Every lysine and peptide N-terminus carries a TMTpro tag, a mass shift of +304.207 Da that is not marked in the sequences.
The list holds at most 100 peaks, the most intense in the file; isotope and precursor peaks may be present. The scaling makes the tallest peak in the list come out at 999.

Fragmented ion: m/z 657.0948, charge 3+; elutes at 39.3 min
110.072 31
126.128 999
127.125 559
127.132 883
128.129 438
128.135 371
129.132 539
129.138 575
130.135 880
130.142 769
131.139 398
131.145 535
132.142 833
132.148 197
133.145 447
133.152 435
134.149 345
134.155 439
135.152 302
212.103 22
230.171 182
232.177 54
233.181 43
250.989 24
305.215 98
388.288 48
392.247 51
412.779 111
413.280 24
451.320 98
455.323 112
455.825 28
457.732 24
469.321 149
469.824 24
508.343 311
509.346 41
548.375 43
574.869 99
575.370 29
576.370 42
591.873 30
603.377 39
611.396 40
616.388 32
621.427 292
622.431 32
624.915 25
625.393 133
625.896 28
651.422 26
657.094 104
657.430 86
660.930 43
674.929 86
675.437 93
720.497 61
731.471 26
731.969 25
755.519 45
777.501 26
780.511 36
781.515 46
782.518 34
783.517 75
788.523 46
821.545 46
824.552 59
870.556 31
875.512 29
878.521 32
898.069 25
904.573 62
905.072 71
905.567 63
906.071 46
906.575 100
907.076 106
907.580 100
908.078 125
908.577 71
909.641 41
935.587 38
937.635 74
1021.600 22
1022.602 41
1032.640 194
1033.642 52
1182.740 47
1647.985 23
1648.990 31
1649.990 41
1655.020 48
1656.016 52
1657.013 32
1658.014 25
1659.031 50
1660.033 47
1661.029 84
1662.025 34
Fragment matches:
mz,ion
451.320,y1
508.343,y2
621.427,y3
720.497,y4
821.545,y5
935.587,y6
1032.640,y7
392.247,b1
824.552,b2
412.779,b2(2+)
937.635,b3
469.321,b3(2+)
574.869,b5(2+)
625.393,b6(2+)
674.929,b7(2+)
731.471,b8(2+)
780.511,y9-18(2+)
616.388,b6-18(2+)
909.641,a3
651.422,prec-17(3+)
657.094,prec(3+)
212.103,PN internal
305.215,whole tag
126.128,reporter
127.125,reporter
127.132,reporter
128.129,reporter
128.135,reporter
129.132,reporter
129.138,reporter
130.135,reporter
130.142,reporter
131.139,reporter
131.145,reporter
132.142,reporter
132.148,reporter
133.145,reporter
133.152,reporter
134.149,reporter
134.155,reporter
135.152,reporter
413.280,b2(2+)+i
469.824,b3(2+)+i
509.346,y2+i
575.370,b5(2+)+i
622.431,y3+i
625.896,b6(2+)+i
657.430,prec(3+)+i
675.437,b7(2+)+i
731.969,b8(2+)+i
1033.642,y7+i
Potential peptides:
1) SKLPNTVLGK - firm
Chemical formula: C71[13C]21H160N16[15N]6O23 | Calculated monoisotopic mass: 1968.2553 Da | Error: +3.7 ppm | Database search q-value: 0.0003 | Protein match: EH domain-containing protein 1 (Ehd1, Q9WVK4) | Residues: 474-483 | Organism: Mus musculus

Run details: Sampled organism(s): Mus musculus. Sample conditions: run type: fraction series; material: white adipose tissue; fraction: basic pH reverse phase fraction 40. Enzymatic digestion was performed using trypsin. Fragmentation by HCD; spectra measured on Q Exactive HF.